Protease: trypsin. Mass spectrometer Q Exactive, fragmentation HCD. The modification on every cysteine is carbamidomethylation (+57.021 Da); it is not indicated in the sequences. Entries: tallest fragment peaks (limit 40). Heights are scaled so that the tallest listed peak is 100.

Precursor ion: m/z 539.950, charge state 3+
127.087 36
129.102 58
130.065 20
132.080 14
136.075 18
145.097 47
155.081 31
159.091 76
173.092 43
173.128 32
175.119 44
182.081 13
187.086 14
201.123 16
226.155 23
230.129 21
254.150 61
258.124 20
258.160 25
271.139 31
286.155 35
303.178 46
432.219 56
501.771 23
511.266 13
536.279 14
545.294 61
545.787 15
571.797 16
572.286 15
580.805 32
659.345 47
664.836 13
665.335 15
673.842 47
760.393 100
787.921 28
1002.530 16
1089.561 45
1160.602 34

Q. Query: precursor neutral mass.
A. 1616.828 Da; that is (m/z − 1.00728) times 3.

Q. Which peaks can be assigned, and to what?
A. {"175.119": "y1", "303.178": "y2", "432.219": "y3", "659.345": "y5", "760.393": "y6", "1002.530": "y7", "501.771": "y7(2+)", "1089.561": "y8", "1160.602": "y9", "580.805": "y9(2+)", "673.842": "y10(2+)", "173.092": "b2", "536.279": "y8-H2O(2+)", "571.797": "y9-H2O(2+)", "572.286": "y9-NH3(2+)", "664.836": "y10-H2O(2+)", "665.335": "y10-NH3(2+)", "155.081": "b2-H2O", "254.150": "b3-H2O", "511.266": "b5-H2O", "145.097": "a2", "173.128": "int TV-CO", "201.123": "int TV", "230.129": "int WA-CO", "258.124": "int WA", "258.160": "int VW-CO", "286.155": "int VW", "159.091": "imm(W)"}

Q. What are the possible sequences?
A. ATVWASK(gg)TNLEQR [very high, 99%]